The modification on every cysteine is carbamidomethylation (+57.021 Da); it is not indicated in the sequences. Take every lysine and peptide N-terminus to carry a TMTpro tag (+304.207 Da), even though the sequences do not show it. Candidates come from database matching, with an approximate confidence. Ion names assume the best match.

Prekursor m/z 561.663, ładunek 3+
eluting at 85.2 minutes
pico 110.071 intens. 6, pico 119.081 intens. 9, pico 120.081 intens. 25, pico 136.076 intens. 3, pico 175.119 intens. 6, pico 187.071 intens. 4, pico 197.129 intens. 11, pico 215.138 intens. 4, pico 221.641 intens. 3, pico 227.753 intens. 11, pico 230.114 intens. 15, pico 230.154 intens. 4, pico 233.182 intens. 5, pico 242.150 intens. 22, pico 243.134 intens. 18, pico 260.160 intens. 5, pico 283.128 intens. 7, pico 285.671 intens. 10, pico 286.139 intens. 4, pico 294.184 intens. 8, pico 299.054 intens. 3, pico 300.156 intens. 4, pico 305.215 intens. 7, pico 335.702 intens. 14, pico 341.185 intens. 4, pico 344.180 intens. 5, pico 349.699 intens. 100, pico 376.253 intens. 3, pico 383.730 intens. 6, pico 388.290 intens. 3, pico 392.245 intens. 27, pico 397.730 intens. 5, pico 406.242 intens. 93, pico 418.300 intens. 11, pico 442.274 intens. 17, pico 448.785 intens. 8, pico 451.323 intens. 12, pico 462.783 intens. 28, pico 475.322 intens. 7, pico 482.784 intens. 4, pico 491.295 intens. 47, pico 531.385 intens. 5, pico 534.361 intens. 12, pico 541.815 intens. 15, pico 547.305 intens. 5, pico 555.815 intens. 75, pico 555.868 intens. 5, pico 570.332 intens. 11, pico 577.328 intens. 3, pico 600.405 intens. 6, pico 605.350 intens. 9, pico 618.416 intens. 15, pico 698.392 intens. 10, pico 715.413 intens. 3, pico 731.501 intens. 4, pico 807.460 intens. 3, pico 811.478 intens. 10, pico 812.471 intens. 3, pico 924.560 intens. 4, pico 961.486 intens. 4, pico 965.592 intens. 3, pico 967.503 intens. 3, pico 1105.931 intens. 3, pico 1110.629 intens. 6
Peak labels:
110.071,Imm-H
187.071,GE internal
197.129,LT-18 internal
215.138,LT internal
221.641,b(1)(2+)
230.114,TQ internal
242.150,y(2)-18
243.134,y(2)-17
260.160,y(2)
285.671,b(2)(2+)
286.139,GEV internal
300.156,LGE internal
305.215,cleaved tag
341.185,b(3)-17(2+)
344.180,y(3)-17
349.699,b(3)(2+)
397.730,b(4)-17(2+)
406.242,b(4)(2+)
442.274,b(1)
462.783,b(5)(2+)
482.784,b(6)-17(2+)
491.295,b(6)(2+)
547.305,b(7)-17(2+)
555.815,b(7)(2+)
570.332,b(2)
605.350,b(8)(2+)
698.392,b(3)
811.478,b(4)
924.560,b(5)
1110.629,b(7)
Peptide call: HQQLLGEVLTQL (secure)
Mods: only the fixed ones; Formula: C69[13C]7H128N18[15N]2O22; Intensity explained: 68%; Bond coverage: 9 of 11; Source protein: Cullin-1 (CUL1, Q13616); Protein positions: 727-738; Termini: one end was not made by the enzyme

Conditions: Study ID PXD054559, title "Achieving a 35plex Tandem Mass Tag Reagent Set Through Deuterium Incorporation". Organism(s): Homo sapiens. The sample: material: cells. Peptides were produced with trypsin as the protease. Fragment ions were generated by HCD.